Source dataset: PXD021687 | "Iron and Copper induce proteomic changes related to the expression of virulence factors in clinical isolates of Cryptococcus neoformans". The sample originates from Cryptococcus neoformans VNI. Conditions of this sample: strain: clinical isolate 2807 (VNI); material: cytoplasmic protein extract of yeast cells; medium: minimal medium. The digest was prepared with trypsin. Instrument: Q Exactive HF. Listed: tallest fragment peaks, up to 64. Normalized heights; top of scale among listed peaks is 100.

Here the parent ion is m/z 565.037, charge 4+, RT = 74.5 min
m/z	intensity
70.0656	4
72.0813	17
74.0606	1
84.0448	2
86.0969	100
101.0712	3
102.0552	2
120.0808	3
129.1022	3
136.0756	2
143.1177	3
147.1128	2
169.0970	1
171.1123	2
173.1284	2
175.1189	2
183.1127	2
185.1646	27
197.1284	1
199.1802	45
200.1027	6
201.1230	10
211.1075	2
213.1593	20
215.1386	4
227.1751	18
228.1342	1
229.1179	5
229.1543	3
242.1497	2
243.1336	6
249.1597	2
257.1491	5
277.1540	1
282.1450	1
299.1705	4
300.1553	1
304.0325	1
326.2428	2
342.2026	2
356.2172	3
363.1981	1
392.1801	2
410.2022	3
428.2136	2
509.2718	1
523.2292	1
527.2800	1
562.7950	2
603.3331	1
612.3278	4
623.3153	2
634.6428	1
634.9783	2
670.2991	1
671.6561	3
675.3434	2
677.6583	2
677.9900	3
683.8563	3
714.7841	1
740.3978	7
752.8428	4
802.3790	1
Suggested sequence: LLEVAQVPKDHLDEFC(+57.02)STR
Match confidence: fairly confident, 90%
PTMs: carbamidomethylation on C16; Molecular formula: C98H157N27O32S; From protein: UTP--glucose-1-phosphate uridylyltransferase (CNAG_02748, J9VMZ2); Residues the ladder does not order: V4-Q6, P8-E14, S17-T18
Peak labels: y(1) 175.1189, y(3) 363.1981, y(4) 523.2292, y(5) 670.2991, y(12) 2+ 752.8428, y(13) 2+ 802.3790, y(16) 3+ 634.6428, y(17) 3+ 677.6583, b(2) 227.1751, b(3) 356.2172, a(2) 199.1802, VA-CO internal 143.1177, VA internal 171.1123, VP internal 197.1284, AQ internal 200.1027, EV-CO internal 201.1230, EV-H2O internal 211.1075, LE-CO internal 215.1386, QV internal 228.1342, EV internal 229.1179, LE internal 243.1336, EVA-H2O internal 282.1450, VAQ internal 299.1705, EVA internal 300.1553, LEV internal 342.2026, EVAQ internal 428.2136, immonium P 70.0656, immonium V 72.0813, immonium T 74.0606, immonium E-H2O 84.0448, immonium L/I 86.0969, immonium Q 101.0712, immonium E 102.0552, immonium F 120.0808, y(16) 3+ 13C 634.9783, y(17) 3+ 13C 677.9900